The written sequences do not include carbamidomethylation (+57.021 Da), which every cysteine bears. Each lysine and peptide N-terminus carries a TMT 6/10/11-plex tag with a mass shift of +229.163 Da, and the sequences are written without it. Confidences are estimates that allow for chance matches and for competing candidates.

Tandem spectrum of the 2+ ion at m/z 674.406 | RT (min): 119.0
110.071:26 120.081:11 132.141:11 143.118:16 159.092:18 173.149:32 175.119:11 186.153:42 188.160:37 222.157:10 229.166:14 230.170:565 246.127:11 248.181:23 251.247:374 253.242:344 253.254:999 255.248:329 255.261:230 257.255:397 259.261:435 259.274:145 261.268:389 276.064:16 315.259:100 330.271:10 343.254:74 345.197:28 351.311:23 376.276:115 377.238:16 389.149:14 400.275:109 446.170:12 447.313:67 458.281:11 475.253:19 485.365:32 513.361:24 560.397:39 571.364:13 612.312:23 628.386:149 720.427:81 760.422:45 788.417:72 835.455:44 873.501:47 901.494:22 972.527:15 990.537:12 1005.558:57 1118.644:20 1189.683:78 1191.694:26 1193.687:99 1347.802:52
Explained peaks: 230.17 cleaved tag, 315.26 a1, 343.25 b1, 376.28 y1, 400.28 b2, 447.31 y2, 485.37 a3, 513.36 b3, 560.40 y3, 628.39 b4, 720.43 y4, 760.42 a5, 788.42 b5, 835.46 y5, 873.50 a6, 901.49 b6, 1005.56 y7, 1347.80 prec
Candidate: LGIDCLAK [high]
PTMs: only the fixed ones; Formula: C54[13C]8H108N12[15N]2O16S; Calculated monoisotopic mass: 1346.7998 Da; Intensity explained: 28%; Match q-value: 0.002; Source protein: T-complex protein 1 subunit epsilon (MGAL_10B076912, A0A8B6BGH3); Order not fixed by the main ion series: none

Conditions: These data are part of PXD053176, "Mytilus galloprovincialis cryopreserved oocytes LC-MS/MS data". Sampled organism(s): Mytilus galloprovincialis. Sample details: material: oocytes; multiplexed conditions: seawater control, DMSO 1.5 M, ethylene glycol 1.5 M, each cryoprotectant with flash freezing or monitored slow freezing; fraction: 6. The protein sample was treated with trypsin for digestion. The data come from LTQ Orbitrap Elite.